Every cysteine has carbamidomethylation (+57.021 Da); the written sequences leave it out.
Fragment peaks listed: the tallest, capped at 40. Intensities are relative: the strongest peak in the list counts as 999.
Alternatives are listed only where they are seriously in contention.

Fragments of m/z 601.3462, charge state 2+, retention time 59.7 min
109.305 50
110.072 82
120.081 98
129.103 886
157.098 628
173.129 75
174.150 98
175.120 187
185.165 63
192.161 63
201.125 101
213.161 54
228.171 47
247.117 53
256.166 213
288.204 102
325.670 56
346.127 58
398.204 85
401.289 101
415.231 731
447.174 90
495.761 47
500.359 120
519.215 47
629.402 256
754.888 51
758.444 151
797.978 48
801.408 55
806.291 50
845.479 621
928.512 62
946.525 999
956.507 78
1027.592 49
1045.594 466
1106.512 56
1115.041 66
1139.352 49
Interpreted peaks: 175.120 y_1 | 288.204 y_2 | 401.289 y_3 | 500.359 y_4 | 629.402 y_5 | 758.444 y_6 | 845.479 y_7 | 946.525 y_8 | 1045.594 y_9 | 157.098 b_1 | 256.166 b_2 | 801.408 b_7 | 928.512 y_8-H2O | 1027.592 y_9-H2O | 129.103 a_1 | 228.171 a_2 | 173.129 VT-CO internal | 185.165 VI-CO internal | 201.125 VT internal | 213.161 VI internal | 346.127 SEE internal | 447.174 TSEE internal
ID: [+43.0058]-IVTSEEVIIR (99%)
Formula: C52H92N14O18 | Calculated mass: 1200.6714 Da | Backbone bonds with an ion: 9 of 9 | From protein: Neuroplastin (NPTN, Q9Y639) | Neutral mass: 1200.678 Da | Stretches of unproven order: none

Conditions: The sample material stems from Homo sapiens. Sample details: clinical group: histologically normal; time: adult; material: heart; extract: basic reversed-phase peptide fractionation; method: basic reversed-phase fractionation, LTQ Orbitrap Velos; fraction: 14. The proteins had been digested by trypsin. Fragmented by HCD.